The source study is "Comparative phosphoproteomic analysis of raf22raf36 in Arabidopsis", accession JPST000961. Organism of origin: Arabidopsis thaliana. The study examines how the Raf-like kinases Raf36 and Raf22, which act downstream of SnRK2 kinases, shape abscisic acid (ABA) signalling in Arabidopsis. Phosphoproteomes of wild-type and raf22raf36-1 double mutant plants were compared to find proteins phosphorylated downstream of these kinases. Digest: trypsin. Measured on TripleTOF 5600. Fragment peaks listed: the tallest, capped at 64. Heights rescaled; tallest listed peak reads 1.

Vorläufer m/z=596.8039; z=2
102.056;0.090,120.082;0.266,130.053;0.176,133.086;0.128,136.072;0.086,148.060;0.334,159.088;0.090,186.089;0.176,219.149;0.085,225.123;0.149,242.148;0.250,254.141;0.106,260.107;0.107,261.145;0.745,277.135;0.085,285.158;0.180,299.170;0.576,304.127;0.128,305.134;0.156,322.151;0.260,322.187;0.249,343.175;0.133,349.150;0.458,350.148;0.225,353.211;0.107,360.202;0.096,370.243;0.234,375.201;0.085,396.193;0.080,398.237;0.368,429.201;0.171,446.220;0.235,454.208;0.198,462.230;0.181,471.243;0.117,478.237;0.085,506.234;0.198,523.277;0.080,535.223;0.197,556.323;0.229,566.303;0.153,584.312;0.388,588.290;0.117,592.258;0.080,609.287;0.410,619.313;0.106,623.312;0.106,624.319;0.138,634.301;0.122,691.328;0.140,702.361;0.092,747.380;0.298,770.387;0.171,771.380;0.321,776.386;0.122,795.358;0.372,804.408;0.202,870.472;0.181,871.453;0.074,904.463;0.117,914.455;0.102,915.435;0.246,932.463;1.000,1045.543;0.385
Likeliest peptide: IQGVWYGQLE
Estimated confidence: 0.50
Other possibilities: IQGVWYGQIE, probability 0.50
Observed mass: 1191.593 Da
Peak assignments (best match): y_1 148.060 | y_2 261.145 | y_4 446.220 | y_5 609.287 | y_6 795.358 | b_2 242.148 | b_3 299.170 | b_4 398.237 | b_5 584.312 | b_6 747.380 | b_7 804.408 | b_8 932.463 | b_9 1045.543 | y_4-NH3 429.201 | y_5-NH3 592.258 | b_2-NH3 225.123 | b_5-H2O 566.303 | b_8-H2O 914.455 | b_8-NH3 915.435 | a_4 370.243 | a_5 556.323 | a_8 904.463 | p-NH3^2 588.290 | int. WY-CO 322.151 | int. GVW 343.175 | int. YGQ 349.150 | int. WY 350.148 | int. YGQL 462.230 | int. GVWY 506.234 | imm. E 102.056